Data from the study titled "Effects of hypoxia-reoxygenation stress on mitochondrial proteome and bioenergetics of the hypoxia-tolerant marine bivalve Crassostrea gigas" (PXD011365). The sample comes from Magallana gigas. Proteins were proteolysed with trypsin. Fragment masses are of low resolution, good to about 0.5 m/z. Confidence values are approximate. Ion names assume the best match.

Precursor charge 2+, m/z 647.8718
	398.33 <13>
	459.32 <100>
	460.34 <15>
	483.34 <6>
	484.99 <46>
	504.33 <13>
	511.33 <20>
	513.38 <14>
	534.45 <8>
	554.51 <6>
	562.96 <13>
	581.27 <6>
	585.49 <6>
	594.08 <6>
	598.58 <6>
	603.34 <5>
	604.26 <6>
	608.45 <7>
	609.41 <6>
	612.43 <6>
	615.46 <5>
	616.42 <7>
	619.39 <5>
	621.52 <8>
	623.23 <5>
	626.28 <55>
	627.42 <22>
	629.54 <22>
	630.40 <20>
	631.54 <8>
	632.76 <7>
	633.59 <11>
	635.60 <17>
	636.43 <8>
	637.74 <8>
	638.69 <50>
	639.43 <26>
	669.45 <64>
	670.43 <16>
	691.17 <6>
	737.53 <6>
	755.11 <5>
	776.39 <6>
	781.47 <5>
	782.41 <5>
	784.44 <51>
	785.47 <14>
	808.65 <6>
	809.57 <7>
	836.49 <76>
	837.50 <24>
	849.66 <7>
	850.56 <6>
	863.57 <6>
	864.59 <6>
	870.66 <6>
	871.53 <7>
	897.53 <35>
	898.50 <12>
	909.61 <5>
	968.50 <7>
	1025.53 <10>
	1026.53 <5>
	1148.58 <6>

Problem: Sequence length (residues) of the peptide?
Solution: Peptide length = 12 residues.

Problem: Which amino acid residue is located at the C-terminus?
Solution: Residue: lysine (K).

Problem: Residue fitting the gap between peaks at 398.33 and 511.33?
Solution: Difference 113.00, in line with leucine or isoleucine (L/I) (residue mass 113.08).

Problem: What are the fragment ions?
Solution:
398.33: b4
459.32: y4
460.34: y4 isotope
483.34: a5
504.33: y9-H2O 2+
511.33: b5
513.38: y9 2+
562.96: y10 2+
608.45: b6-H2O
626.28: b6
627.42: b6 isotope
638.69: parent-H2O 2+
669.45: y6
670.43: y6 isotope
784.44: y7
785.47: y7 isotope
836.49: b8
837.50: b8 isotope
897.53: y8
898.50: y8 isotope
1025.53: y9
1026.53: y9 isotope
1148.58: b11

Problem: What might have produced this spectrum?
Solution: IGVQLDPIPNTK
Conf.: 0.99

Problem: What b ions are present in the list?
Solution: b4, b5, b6, b8 and b11.

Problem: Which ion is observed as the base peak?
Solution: The peak at m/z 459.32 is y4: the last 4 residues (PNTK), charge 1+.